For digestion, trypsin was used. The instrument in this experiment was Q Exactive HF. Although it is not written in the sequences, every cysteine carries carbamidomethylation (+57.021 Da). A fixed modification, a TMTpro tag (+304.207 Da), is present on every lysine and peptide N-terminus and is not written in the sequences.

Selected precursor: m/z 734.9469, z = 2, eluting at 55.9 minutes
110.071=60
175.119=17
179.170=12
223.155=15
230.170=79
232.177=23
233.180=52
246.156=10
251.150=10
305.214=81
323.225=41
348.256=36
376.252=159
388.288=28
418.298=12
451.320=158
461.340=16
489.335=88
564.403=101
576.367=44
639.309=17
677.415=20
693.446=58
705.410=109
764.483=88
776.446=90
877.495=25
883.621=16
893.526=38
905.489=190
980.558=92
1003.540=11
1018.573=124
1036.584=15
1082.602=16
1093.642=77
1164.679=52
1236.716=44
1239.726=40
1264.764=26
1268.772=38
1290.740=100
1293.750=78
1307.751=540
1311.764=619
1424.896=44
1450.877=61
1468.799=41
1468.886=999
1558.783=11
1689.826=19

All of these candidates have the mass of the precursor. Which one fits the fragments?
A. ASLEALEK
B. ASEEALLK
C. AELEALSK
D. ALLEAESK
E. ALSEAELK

E - ALSEAELK. Number of matched b and y ions: 10 for A, 6 for B, 4 for C, 6 for D and 14 for E.

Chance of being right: 99%
Annotated peaks: intact tag = 305.214, a1 = 348.256, b1 = 376.252, y1 = 451.320, a2 = 461.340, b2 = 489.335, y2 = 564.403, b3 = 576.367, a4 = 677.415, y3 = 693.446, b4 = 705.410, y4 = 764.483, b5 = 776.446, a6 = 877.495, y5 = 893.526, b6 = 905.489, y6 = 980.558, b7 = 1018.573, y7 = 1093.642, precursor = 1468.886